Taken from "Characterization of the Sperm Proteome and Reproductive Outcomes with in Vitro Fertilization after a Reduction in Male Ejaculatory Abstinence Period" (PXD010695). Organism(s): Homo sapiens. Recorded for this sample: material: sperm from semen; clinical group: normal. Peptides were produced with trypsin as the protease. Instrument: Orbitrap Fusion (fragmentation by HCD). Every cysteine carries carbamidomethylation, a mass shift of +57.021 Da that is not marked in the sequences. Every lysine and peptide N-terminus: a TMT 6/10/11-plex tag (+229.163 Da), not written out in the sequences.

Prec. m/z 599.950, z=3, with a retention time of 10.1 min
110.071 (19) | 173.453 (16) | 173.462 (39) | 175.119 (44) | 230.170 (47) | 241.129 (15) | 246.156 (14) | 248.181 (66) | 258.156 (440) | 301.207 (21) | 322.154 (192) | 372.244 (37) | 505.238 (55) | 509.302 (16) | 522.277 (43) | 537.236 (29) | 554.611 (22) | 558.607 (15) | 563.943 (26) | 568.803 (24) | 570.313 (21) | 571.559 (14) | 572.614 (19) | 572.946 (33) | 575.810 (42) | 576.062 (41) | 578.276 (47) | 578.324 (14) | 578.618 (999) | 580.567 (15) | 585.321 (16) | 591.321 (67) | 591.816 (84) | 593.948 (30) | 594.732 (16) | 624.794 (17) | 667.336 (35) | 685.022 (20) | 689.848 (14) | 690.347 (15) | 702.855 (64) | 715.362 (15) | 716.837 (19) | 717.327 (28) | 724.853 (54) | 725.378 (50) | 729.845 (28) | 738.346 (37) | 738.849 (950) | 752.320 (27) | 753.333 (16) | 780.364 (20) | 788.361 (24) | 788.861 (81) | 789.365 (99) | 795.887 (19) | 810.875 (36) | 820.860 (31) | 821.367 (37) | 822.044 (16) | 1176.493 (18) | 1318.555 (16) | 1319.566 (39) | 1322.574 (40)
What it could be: no confident match
Measured neutral mass: 1796.828 Da